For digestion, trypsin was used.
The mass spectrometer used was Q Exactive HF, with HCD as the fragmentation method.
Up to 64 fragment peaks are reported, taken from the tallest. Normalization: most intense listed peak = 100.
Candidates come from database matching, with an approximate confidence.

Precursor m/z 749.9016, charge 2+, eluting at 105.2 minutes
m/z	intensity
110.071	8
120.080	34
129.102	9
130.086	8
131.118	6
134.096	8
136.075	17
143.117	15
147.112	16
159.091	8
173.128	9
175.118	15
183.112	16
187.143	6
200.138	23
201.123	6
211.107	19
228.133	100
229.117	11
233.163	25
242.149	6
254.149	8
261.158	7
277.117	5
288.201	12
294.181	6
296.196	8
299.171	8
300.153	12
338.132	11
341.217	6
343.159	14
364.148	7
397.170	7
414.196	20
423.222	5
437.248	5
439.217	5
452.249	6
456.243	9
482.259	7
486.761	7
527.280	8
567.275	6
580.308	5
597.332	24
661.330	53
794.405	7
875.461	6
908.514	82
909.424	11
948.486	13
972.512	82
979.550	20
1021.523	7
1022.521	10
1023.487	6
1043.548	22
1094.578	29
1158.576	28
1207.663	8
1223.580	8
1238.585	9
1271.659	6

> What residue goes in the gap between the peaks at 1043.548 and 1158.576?
A difference of 115.028 is observed; it matches aspartate (D), residue mass 115.027.

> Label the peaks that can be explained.
175.118 is y1 +R | 288.201 is y2 +L | 661.330 is y5 +PM(ox)E | 875.461 is y7 +TI | 972.512 is y8 +P | 486.761 is y8^2 | 1043.548 is y9 +A | 1158.576 is y10 +D | 1271.659 is y11 +I | 228.133 is b2 +LN | 341.217 is b3 +I | 456.243 is b4 +D | 527.280 is b5 +A | 597.332 is y5-64 | 908.514 is y8-64 | 979.550 is y9-64 | 1094.578 is y10-64 | 1207.663 is y11-64 | 211.107 is b2-17 | 439.217 is b4-17 | 200.138 is a2 | 201.123 is internal ID-28 | 229.117 is internal ID | 300.153 is internal IDA | 343.159 is internal NID | 414.196 is internal NIDA

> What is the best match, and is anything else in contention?
LNIDAPTIPM(ox)ELR [0.99]
Likely interfering peptide: LFDTIDNLDYAAK (2+), giving 147.112 is y1 | 261.158 is b2 | 452.249 is y4 | 567.275 is y5 | 794.405 is y7 | 909.424 is y8 | 1238.585 is y11